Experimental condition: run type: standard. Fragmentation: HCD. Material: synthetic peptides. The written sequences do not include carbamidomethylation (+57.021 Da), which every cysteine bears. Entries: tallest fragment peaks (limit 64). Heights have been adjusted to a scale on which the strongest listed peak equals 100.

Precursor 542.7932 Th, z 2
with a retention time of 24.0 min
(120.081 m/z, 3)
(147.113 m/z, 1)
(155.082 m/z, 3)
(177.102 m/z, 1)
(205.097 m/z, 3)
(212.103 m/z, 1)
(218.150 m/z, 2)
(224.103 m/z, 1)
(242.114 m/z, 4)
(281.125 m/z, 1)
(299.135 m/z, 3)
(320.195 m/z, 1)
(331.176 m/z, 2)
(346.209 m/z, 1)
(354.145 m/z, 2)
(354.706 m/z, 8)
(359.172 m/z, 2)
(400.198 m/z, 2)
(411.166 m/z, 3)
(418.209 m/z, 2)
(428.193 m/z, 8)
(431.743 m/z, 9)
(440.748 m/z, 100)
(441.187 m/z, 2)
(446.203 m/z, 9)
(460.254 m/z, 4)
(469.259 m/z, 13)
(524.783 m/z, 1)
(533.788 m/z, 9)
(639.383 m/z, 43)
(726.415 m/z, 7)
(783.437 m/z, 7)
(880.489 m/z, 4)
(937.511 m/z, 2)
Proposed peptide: FGPGSPPVQAK
Confidence in the match: 0.99
Modifications: none; Calculated monoisotopic mass: 1083.5713 Da; Error: +0.5 ppm; Measured neutral mass: 1083.572 Da; Stretches of unproven order: P6-V8
Interpreted peaks: 147.113 is y1 +K | 218.150 is y2 +A | 346.209 is y3 +Q | 639.383 is y6 +PPV | 320.195 is y6++ | 726.415 is y7 +S | 783.437 is y8 +G | 880.489 is y9 +P | 440.748 is y9++ | 937.511 is y10 +G | 469.259 is y10++ | 205.097 is b2 +FG | 359.172 is b4 +PG | 446.203 is b5 +S | 354.706 is y7-H2O++ | 431.743 is y9-H2O++ | 460.254 is y10-H2O++ | 428.193 is b5-H2O | 177.102 is a2 | 331.176 is a4 | 418.209 is a5 | 533.788 is precursor-H2O++ | 155.082 is internal GP | 212.103 is internal GPG | 224.103 is internal PGS-H2O | 242.114 is internal PGS | 299.135 is internal GPGS | 120.081 is F immonium